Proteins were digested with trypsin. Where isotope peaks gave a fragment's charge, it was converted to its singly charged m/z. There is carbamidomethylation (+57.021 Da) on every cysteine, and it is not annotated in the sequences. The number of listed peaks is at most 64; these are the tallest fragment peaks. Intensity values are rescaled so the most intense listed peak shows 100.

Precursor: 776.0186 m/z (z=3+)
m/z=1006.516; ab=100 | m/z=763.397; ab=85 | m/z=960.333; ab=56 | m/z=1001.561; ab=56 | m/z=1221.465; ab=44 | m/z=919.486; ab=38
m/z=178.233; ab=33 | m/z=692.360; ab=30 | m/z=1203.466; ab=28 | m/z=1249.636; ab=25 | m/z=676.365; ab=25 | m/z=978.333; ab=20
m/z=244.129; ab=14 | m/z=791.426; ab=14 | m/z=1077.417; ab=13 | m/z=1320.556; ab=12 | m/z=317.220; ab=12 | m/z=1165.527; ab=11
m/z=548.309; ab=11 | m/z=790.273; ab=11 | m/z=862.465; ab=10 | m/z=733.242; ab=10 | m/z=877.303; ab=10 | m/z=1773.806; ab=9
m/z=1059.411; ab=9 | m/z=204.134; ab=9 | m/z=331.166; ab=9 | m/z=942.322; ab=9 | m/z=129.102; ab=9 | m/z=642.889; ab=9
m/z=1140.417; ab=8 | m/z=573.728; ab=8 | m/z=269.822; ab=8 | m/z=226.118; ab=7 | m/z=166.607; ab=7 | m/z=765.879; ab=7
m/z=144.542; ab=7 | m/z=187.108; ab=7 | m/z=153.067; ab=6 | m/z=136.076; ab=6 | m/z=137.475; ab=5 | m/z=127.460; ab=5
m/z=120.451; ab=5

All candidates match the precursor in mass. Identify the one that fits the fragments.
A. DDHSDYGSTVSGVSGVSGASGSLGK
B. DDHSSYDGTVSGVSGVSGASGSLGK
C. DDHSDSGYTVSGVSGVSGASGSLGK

Answer: A

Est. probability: 99%
Peak assignments: y(2)+ +GK (204.134), y(3)+ +L (317.220), y(6)+ +SGS (548.309), y(8)+ +GA (676.365), y(9)+ +S (763.397), y(10)+ +V (862.465), y(11)+ +G (919.486), y(12)+ +S (1006.516), y(15)+ +SGV (1249.636), b(6)+ (733.242), b(7)+ +G (790.273), b(8)+ +S (877.303), b(9)+ +T (978.333), b(10)+ +V (1077.417), b(12)+ +SG (1221.465), b(13)+ +V (1320.556), y(1)-H2O+ (129.102), y(2)-NH3+ (187.108), b(9)-H2O+ (960.333), b(10)-H2O+ (1059.411), b(11)-H2O++ (573.728), b(12)-H2O+ (1203.466), internal-VSG-H2O (226.118), internal-VSG (244.129), immonium Y (136.076)